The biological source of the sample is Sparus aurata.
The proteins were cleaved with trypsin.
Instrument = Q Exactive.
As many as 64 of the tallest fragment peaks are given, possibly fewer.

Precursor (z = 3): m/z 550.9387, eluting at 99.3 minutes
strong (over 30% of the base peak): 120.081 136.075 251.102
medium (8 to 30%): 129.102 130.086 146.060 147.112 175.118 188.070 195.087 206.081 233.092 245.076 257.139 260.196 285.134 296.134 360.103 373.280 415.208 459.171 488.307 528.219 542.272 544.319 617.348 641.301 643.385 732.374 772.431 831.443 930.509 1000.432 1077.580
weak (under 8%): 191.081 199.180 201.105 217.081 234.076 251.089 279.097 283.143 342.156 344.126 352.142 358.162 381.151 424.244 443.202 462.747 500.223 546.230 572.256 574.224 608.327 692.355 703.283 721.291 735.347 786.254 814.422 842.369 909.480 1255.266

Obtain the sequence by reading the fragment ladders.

Precursor at m/z 550.9387 and 3+, hence neutral mass 1649.794 Da.

From the C-terminus, the y series, with water plus one proton (19.018) as its origin:
y1 147.112: +128.094 = K
y2 260.196: +113.084 = L/I
y3 373.280: +113.084 = L/I
y4 488.307: +115.027 = D
y5 617.348: +129.041 = E
y6 732.374: +115.026 = D
y7 831.443: +99.069 = V
y8 930.509: +99.066 = V
y9 1077.580: +147.071 = F
Whole peptide (MH+) minus the last y ion: 573.22 = residues not identified by this step

With a proton (1.007) as the starting point, the b ladder from the N-terminus reads:
b2 279.097: +278.090 = a gap that could be D + Y, or F + M, or M + M(+15.99)
b? 574.224: +295.127 = residues not identified by this step
b? 721.291: +147.067 = F

From these steps alone: {278.090}{295.127}FVVDEDLLK. Leu and Ile weigh the same, so both are written L.

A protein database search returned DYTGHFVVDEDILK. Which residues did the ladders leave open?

- DY: calculated 278.090, observed 278.090
- TGH: calculated 295.128, observed 295.127
Whole peptide: calculated 1649.794 Da, measured 1649.794.

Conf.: very strong, 99%
Annotated peaks: 120.081 -> immonium F | 129.102 -> y1-H2O | 130.086 -> y1-NH3 | 136.075 -> immonium Y | 147.112 -> y1 | 195.087 -> GH internal | 217.081 -> DE-CO internal | 245.076 -> DE internal | 251.102 -> a2 | 257.139 -> HF-CO internal | 260.196 -> y2 | 279.097 -> b2 | 285.134 -> HF internal | 296.134 -> TGH internal | 342.156 -> GHF internal | 352.142 -> b6-H2O++ | 358.162 -> EDI internal | 360.103 -> DED internal | 373.280 -> y3 | 443.202 -> TGHF internal | 459.171 -> VDED internal | 488.307 -> y4 | 546.230 -> a5 | 574.224 -> b5 | 617.348 -> y5 | 703.283 -> b6-H2O | 721.291 -> b6 | 732.374 -> y6 | 814.422 -> y7-NH3 | 831.443 -> y7 | 930.509 -> y8 | 1077.580 -> y9